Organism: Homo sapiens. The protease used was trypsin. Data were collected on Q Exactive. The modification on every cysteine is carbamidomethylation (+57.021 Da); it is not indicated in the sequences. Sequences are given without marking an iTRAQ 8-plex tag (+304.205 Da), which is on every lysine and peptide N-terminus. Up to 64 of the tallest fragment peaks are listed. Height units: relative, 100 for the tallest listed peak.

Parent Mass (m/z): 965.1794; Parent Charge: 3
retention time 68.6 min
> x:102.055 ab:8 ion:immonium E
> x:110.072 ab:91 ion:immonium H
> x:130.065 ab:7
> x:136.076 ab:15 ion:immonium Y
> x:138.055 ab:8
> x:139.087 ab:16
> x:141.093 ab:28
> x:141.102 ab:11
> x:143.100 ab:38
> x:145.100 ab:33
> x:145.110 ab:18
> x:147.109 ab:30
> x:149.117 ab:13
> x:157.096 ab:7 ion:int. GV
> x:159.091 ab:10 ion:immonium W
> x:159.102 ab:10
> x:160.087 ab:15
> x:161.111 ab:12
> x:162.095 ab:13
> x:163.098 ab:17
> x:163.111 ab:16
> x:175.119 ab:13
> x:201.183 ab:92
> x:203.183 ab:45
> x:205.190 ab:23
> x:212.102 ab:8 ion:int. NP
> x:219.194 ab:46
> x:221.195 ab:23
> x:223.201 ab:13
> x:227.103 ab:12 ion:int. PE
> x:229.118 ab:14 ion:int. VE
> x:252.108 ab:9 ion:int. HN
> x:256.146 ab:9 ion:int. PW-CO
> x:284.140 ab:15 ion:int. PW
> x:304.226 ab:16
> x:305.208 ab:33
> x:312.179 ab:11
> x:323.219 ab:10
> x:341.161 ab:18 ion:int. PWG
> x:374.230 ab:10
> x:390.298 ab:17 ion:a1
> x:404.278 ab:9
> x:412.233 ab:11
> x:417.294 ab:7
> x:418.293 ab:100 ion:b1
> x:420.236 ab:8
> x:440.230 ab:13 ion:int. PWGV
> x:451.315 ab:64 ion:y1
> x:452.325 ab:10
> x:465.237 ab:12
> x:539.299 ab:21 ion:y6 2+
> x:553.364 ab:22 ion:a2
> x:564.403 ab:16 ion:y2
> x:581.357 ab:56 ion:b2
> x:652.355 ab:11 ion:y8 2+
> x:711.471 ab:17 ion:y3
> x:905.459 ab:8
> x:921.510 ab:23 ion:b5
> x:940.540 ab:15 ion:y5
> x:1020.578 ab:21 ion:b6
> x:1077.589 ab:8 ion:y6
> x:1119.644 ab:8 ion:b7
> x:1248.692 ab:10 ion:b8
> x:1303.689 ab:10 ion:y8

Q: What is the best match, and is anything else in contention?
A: LYPWGVVEVENPEHNDFLK (confidence 0.99)

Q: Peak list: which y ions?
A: y1, y2, y3, y5, y6 and y8.

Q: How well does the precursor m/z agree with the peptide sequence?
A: Theoretical m/z = 965.1830, thus error = -3.7 ppm.

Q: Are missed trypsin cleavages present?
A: None.